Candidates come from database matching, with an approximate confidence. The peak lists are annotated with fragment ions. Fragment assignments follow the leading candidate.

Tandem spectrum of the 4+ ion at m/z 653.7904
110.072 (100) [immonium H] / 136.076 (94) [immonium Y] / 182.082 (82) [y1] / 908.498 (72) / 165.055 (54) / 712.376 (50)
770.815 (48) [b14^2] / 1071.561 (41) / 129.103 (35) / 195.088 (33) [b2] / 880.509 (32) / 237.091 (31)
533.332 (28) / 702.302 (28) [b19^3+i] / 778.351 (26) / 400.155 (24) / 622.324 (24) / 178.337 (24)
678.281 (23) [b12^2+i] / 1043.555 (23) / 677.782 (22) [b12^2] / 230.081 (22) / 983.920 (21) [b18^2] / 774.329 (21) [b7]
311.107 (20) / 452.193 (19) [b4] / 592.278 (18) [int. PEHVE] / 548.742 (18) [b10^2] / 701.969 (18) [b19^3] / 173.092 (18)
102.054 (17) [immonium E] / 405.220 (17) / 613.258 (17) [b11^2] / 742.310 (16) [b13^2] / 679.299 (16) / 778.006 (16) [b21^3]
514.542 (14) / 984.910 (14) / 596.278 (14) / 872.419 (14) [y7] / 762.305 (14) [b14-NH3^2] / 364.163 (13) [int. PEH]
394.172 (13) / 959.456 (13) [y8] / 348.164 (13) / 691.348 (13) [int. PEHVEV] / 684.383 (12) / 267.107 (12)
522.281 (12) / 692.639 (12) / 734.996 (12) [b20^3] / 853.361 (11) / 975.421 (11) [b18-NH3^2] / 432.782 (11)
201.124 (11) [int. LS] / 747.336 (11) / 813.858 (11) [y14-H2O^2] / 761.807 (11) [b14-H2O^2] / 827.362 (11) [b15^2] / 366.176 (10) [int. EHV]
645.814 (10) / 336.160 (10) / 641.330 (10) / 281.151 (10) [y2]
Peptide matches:
* HGQEQGHHGQEEQ[+0.9840]GLSPEHVEVY (highly likely)
Modified residues: deamidation on Q13 | Formula: C110H158N34O41 | Share of listed intensity explained: 51% | Bonds covered: 15 of 22 | Measured neutral mass: 2611.132 Da | Order taken from the database: H1-G2, Q3-E4, Q5-H7, H8-Q10, P17-E18

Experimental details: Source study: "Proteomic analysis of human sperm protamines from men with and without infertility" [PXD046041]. The biological source of the sample is Homo sapiens. Conditions of this sample: material: sperm; extract: acid-extracted protamines, gel bands of protamine 1 and 2. The enzyme used for digestion was chymotrypsin. The instrument used was Orbitrap Fusion Lumos.